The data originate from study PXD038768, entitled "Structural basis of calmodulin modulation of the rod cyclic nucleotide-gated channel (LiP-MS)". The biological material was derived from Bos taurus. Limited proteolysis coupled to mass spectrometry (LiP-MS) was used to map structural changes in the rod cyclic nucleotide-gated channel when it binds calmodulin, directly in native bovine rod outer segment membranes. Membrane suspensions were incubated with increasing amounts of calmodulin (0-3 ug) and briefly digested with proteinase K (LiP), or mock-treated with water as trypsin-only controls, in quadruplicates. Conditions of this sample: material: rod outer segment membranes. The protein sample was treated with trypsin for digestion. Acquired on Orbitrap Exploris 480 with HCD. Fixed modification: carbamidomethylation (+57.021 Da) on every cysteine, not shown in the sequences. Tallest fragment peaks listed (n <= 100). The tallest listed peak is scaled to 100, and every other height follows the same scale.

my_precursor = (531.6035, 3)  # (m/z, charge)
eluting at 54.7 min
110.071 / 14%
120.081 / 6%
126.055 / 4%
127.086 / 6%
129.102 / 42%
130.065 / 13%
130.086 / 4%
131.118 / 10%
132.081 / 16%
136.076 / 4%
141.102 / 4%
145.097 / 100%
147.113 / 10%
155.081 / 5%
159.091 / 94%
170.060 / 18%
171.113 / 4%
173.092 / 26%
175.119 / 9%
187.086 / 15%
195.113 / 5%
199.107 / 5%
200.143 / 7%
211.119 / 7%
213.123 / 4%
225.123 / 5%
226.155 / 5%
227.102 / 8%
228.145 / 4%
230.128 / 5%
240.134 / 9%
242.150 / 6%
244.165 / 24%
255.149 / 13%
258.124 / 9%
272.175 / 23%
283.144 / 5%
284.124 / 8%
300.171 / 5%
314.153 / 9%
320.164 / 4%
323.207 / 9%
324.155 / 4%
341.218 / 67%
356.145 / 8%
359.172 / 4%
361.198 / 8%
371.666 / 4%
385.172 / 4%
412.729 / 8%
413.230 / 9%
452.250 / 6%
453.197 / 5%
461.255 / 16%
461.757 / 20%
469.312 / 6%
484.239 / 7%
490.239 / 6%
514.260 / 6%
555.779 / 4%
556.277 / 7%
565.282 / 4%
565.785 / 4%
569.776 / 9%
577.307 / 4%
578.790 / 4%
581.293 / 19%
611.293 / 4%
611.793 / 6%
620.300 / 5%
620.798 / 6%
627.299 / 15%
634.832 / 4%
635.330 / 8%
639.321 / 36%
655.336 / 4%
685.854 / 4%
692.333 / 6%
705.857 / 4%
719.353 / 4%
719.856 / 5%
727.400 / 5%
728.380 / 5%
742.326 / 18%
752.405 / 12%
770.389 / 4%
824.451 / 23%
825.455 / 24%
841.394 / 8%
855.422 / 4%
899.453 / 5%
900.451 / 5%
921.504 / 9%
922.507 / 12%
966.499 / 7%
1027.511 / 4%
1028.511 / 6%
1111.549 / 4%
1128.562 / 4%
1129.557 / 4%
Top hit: ARPAQDLVDHEWR
Match confidence: firm
Modified residues: none | Mass error: +2.0 ppm | Intensity explained: 23% | Bonds covered: 8 of 12 | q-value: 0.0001 | Protein: Acetylcholinesterase (ACHE, P23795) | Order not shown by the fragments: A1-R2, P3-D6
Assigned peaks: 159.091 = immonium W, 639.321 = b6, 742.326 = y5, 627.299 = y4, 110.071 = immonium H, 752.405 = b7, 314.153 = y4^2+, 175.119 = y1, 841.394 = y6, 361.198 = y2, 966.499 = b9, 211.119 = b2-NH3, 490.239 = y3, 320.164 = b6^2+, 371.666 = y5^2+, 228.145 = b2
Apparently also in the isolation window: TAWLQGAGPHRPAPGETPPEEKPPK (5+), giving 147.113 = y1, 173.092 = b2, 244.165 = y2, 341.218 = y3, 359.172 = b3, 469.312 = y4, 727.400 = y6, 824.451 = y7, 921.504 = y8